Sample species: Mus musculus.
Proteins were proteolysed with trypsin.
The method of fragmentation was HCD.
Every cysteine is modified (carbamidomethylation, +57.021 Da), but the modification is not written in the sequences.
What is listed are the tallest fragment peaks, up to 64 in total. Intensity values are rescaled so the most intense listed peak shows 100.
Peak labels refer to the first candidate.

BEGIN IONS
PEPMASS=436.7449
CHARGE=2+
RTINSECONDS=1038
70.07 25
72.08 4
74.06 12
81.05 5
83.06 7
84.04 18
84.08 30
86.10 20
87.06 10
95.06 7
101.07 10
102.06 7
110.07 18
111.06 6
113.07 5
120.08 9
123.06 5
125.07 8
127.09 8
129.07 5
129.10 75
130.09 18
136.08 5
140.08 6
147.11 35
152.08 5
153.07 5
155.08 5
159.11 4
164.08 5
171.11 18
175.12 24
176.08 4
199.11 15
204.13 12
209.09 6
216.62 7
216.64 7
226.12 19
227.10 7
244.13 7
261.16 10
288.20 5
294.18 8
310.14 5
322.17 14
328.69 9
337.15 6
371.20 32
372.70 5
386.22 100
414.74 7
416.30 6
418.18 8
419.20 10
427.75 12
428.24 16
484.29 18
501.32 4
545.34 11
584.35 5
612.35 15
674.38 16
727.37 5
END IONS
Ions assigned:
  147.11 y1 +K
  416.30 y3 +IR
  545.34 y4 +E
  674.38 y5 +E
  386.22 y6²⁺ +P
  199.11 b2 +TP
  129.10 y1-H2O
  130.09 y1-NH3
  328.69 y5-H2O²⁺
  310.14 b3-H2O
  74.06 a1
  171.11 a2
  70.07 immonium P
  84.04 immonium E-H2O
  84.08 immonium K-NH3
  86.10 immonium L/I
  102.06 immonium E
Call: TPEEIRK (0.90) or TPEELRK (0.10)
The sequence fits with Ile and with Leu.
Mods: none | Monoisotopic mass: 871.4763 Da | Mass error: -1.2 ppm | Matched intensity: 50% | Backbone bonds with an ion: 5 of 6